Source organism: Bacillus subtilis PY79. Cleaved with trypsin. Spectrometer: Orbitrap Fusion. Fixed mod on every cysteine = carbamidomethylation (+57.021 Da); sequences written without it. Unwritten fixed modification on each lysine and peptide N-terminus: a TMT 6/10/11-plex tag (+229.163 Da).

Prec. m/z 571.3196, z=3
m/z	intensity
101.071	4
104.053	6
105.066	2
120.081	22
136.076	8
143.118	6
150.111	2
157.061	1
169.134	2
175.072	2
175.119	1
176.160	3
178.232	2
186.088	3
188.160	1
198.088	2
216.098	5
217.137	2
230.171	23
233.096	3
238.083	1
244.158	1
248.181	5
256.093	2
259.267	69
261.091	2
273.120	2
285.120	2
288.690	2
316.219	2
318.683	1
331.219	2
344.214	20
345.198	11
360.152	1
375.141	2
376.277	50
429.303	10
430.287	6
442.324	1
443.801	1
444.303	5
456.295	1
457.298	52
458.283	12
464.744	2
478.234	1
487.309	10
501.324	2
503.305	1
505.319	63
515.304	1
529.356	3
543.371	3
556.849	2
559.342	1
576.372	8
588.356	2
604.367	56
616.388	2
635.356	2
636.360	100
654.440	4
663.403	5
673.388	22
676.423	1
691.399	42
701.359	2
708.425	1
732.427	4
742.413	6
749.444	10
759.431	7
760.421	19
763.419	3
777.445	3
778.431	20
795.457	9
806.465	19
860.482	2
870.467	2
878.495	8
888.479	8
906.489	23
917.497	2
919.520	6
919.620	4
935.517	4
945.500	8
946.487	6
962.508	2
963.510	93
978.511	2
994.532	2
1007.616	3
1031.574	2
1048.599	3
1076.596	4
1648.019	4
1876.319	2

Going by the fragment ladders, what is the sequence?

For precursor m/z 571.3196 and charge 3+: neutral mass 1710.937 Da.

y ions, from the C-terminus, starting at water plus a proton (19.018):
y1 376.277: +357.259 = K(+229.16)
y2 505.319: +129.042 = E
y3 636.360: +131.041 = M
y4 749.444: +113.084 = L/I
y5 806.465: +57.021 = G
Gap between the last y ion and the whole peptide (MH+): 905.48 = a gap, left open

We read the b series from the N-terminus, starting from a proton (1.007):
b1 344.214: +343.207 = N with the terminal +229.16
b2 457.298: +113.084 = L/I
b3 604.367: +147.069 = F
b4 691.399: +87.032 = S
b5 778.431: +87.032 = S
b6 906.489: +128.058 = Q
b7 963.510: +57.021 = G
b8 1076.596: +113.086 = L/I
(MH+ - H2O) less the final b ion: 617.34 = a gap, left open

The matched peptide is NLFSSQGIMEK, calculated mass 1710.938 Da. The mass differences alone cannot distinguish L from I.

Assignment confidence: 99%
Fragment annotation: y1+ (376.277) | y2+ (505.319) | y3+ (636.360) | y3++ (318.683) | y4+ (749.444) | y5+ (806.465) | b1+ (344.214) | b2+ (457.298) | b3+ (604.367) | b4+ (691.399) | b5+ (778.431) | b6+ (906.489) | b7+ (963.510) | b8+ (1076.596) | y2-H2O+ (487.309) | y2-H2O++ (244.158) | y6-NH3+ (917.497) | b4-H2O+ (673.388) | b5-H2O+ (760.421) | b6-H2O+ (888.479) | b7-H2O+ (945.500) | b7-NH3+ (946.487) | a1+ (316.219) | a2+ (429.303) | a3+ (576.372) | a4+ (663.403) | a6+ (878.495) | a7+ (935.517) | a8+ (1048.599) | int. SS-H2O (157.061) | int. SS (175.072) | int. QG (186.088) | int. SQ-H2O (198.088) | int. SQ (216.098) | int. ME-CO (233.096) | int. ME (261.091) | int. SQG (273.120) | int. SSQG (360.152) | immonium Q (101.071) | immonium M (104.053) | immonium F (120.081) | whole tag (230.171)